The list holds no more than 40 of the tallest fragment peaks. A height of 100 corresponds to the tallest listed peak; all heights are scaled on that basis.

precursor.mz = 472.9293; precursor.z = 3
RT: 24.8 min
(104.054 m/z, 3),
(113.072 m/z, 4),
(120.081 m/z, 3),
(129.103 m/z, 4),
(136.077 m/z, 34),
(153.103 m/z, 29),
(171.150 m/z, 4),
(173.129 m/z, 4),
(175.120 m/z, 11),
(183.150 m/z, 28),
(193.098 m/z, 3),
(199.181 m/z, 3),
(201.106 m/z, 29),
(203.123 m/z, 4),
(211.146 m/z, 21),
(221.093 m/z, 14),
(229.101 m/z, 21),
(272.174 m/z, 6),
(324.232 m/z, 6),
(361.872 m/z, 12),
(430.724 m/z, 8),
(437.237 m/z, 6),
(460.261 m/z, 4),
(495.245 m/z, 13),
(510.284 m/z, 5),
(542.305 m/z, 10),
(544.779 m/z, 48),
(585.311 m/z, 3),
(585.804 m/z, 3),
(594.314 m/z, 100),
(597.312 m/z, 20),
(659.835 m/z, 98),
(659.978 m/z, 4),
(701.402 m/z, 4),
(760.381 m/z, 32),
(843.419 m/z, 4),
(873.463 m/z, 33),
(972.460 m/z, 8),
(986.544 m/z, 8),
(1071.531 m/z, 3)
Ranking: {"YGLPIIYSTHPR": "99%"}
Modified residues: none
Calculated mass: 1415.7561 Da
Precursor mass error: +7.0 ppm
Intensity explained: 31%
Backbone bonds with an ion: 9 of 11
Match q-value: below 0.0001
Protein: UDP-N-acetylglucosamine 2-epimerase (DEACI_2087, A0A8S0X1H9)
Protein's organism: Acididesulfobacillus acetoxydans
Precursor neutral mass: 1415.766 Da
Order not fixed by the main ion series: Y1-G2, T9-H10
Annotated peaks:
(104.054 m/z, 3) ?,
(113.072 m/z, 4) ?,
(120.081 m/z, 3) ?,
(129.103 m/z, 4) ?,
(136.077 m/z, 34) immonium Y,
(153.103 m/z, 29) ?,
(171.150 m/z, 4) ?,
(173.129 m/z, 4) ?,
(175.120 m/z, 11) y1,
(183.150 m/z, 28) ?,
(193.098 m/z, 3) a2,
(199.181 m/z, 3) ?,
(201.106 m/z, 29) ?,
(203.123 m/z, 4) ?,
(211.146 m/z, 21) ?,
(221.093 m/z, 14) b2,
(229.101 m/z, 21) ?,
(272.174 m/z, 6) y2,
(324.232 m/z, 6) int(LPI),
(361.872 m/z, 12) y9 3+,
(430.724 m/z, 8) ?,
(437.237 m/z, 6) y7 2+,
(460.261 m/z, 4) ?,
(495.245 m/z, 13) ?,
(510.284 m/z, 5) y4,
(542.305 m/z, 10) y9 2+,
(544.779 m/z, 48) ?,
(585.311 m/z, 3) ?,
(585.804 m/z, 3) ?,
(594.314 m/z, 100) ?,
(597.312 m/z, 20) y5,
(659.835 m/z, 98) ?,
(659.978 m/z, 4) ?,
(701.402 m/z, 4) ?,
(760.381 m/z, 32) y6,
(843.419 m/z, 4) ?,
(873.463 m/z, 33) y7,
(972.460 m/z, 8) ?,
(986.544 m/z, 8) y8,
(1071.531 m/z, 3) ?

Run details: Organism: Acididesulfobacillus acetoxydans. Cells sonicated, proteins reduced, alkylated, captured by protein aggregation capture, trypsin digested, C8 cleanup; nanoLC EASY-nLC1000 C18 50 min gradient, Orbitrap Exploris 480 DDA, MaxQuant LFQ. Sample conditions: strain: DSM 29876; material: cells; medium: anoxic basal medium with glycerol and yeast extract; time: mid-exponential phase; treatment: nitrate as electron acceptor (20 mM nitrate). Enzyme used for proteolysis: trypsin. Mass spectrometer: Orbitrap Exploris 480. Fragmentation method: HCD.